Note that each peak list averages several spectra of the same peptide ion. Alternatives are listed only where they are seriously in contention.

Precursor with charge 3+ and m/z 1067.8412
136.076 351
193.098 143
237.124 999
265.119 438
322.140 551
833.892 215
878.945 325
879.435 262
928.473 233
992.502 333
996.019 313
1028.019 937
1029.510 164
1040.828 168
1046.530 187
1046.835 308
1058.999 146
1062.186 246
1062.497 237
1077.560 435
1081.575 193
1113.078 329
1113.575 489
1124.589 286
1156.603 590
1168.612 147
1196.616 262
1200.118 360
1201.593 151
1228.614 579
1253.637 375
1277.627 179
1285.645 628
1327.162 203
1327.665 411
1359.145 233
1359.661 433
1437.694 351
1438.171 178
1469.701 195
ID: TYGYM(ox)NGSSAVAQVNM(ox)GRTVGINTRIDFF
Probability: 0.90
Formula: C138H213N39O45S2; Intensity explained: 78%; Backbone bonds with an ion: 13 of 28; Order taken from the database: T1-Y2, N15-F29
Marked peaks: 136.076 is Y immonium; 237.124 is a(2); 265.119 is b(2); 322.140 is b(3); 878.945 is y(15)²⁺; 879.435 is y(15)²⁺ M+1; 928.473 is y(16)²⁺; 992.502 is y(17)²⁺; 996.019 is y(18)-CH4SO²⁺; 1028.019 is y(18)²⁺; 1062.186 is precursor-NH3³⁺; 1077.560 is y(19)²⁺; 1113.078 is y(20)²⁺; 1113.575 is y(20)²⁺ M+1; 1124.589 is y(21)-CH4SO²⁺; 1156.603 is y(21)²⁺; 1196.616 is y(23)-CH4SO²⁺; 1200.118 is y(22)²⁺; 1228.614 is y(23)²⁺; 1253.637 is y(24)-CH4SO²⁺; 1285.645 is y(24)²⁺; 1327.162 is y(25)-CH4SO²⁺; 1327.665 is y(25)-CH4SO²⁺ M+1; 1359.145 is y(25)²⁺; 1359.661 is y(25)²⁺ M+1

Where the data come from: The sample material stems from Escherichia coli. MS2 fragmentation method: HCD.